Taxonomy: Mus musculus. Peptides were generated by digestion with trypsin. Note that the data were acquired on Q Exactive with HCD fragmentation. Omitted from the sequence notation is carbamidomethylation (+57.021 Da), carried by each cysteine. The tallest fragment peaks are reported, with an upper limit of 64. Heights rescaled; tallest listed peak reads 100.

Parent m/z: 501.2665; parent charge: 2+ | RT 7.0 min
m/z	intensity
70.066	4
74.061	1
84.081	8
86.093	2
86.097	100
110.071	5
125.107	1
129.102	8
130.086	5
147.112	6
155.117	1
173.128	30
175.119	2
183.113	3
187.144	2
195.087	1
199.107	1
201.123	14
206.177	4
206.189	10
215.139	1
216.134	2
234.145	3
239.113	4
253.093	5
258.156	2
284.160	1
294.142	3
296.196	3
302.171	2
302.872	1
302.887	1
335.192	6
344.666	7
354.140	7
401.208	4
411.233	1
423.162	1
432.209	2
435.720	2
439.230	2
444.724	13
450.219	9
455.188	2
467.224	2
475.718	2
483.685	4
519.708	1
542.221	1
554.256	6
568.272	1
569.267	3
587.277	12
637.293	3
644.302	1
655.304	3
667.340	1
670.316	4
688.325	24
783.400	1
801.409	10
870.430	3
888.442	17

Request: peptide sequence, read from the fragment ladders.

In neutral form, the 2+ precursor at m/z 501.2665 has a mass of 1000.518 Da.

y ladder from the C-terminus, baseline water + proton = 19.018:
y1 147.112: +128.094 = K
y2 234.145: +87.033 = S
y3 335.192: +101.047 = T
y4 450.219: +115.027 = D
y5 587.277: +137.058 = H
y6 688.325: +101.048 = T
y7 801.409: +113.084 = L/I
y8 888.442: +87.033 = S
Difference between MH+ and the last y ion: 113.08 = L/I

b series, N-terminal end first, starting from the mass of a proton (1.007):
b2 201.123: +200.116 = possibly L/I + S, or T + V
b(n) 667.340: +466.217 = a gap (residues unknown)
Interval from the last b ion to the full peptide (MH+ less H2O): 316.18 = a gap (residues unknown)

Assigned peptide ISITHDTSK, theoretical mass 1000.519 Da. Telling L from I takes more than these masses.

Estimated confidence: firm
Fragment ions: 86.097 (L/I immonium), 173.128 (a2), 688.325 (y6), 888.442 (y8), 201.123 (b2), 444.724 (y8^2+), 587.277 (y5), 801.409 (y7), 450.219 (y4), 84.081 (K-17 immonium), 129.102 (y1-18), 354.140 (internal-THD), 344.666 (y6^2+), 335.192 (y3), 147.112 (y1), 110.071 (H immonium), 253.093 (internal-HD), 130.086 (y1-17), 239.113 (internal-TH), 401.208 (y7^2+), 670.316 (y6-18), 294.142 (y5^2+), 296.196 (b3-18), 234.145 (y2), 870.430 (y8-18), 183.113 (b2-18), 569.267 (y5-18), 302.171 (internal-SIT), 187.144 (internal-IT-28), 455.188 (internal-THDT), 432.209 (y4-18), 435.720 (y8-18^2+), 467.224 (internal-ITHD), 216.134 (y2-18), 439.230 (internal-SITH), 215.139 (internal-IT), 284.160 (internal-SIT-18), 667.340 (b6), 783.400 (y7-18), 74.061 (T immonium)